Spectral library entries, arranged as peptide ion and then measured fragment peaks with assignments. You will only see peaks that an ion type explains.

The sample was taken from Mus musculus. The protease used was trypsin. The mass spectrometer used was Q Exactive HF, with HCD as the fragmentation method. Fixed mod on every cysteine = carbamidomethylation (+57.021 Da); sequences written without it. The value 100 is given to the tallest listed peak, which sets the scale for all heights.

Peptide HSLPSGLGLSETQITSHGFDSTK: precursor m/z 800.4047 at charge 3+
(110.072 100.0) <Imm-H>
(120.081 31.4) <Imm-F>
(129.103 45.1) <y1-18>
(130.087 13.4) <y1-17>
(147.113 25.0) <y1>
(195.088 20.4) <int(HG)>
(207.088 12.2) <b2-18>
(225.099 57.9) <b2>
(242.114 12.0) <int(PSG)>
(335.193 18.1) <y3>
(338.183 16.3) <b3>
(579.288 13.7) <b6>
(654.310 34.8) <y6>
(692.372 13.1) <b7>
(749.397 25.1) <b8>
(791.368 15.0) <y7>
(862.479 12.5) <b9>
(878.401 17.3) <y8>
(979.451 37.5) <y9>
(1092.535 16.6) <y10>
Estimated confidence: 0.99

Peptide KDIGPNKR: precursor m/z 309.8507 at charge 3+
(112.088 11.2) <Imm-R-17>
(158.093 14.5) <y1-17>
(175.119 100.0) <y1>
(226.119 11.0) <b2-18>
(227.103 6.4) <b2-17>
(303.214 9.5) <y2>
(417.258 10.1) <y3>
(571.332 17.6) <y5>
Estimated confidence: 0.99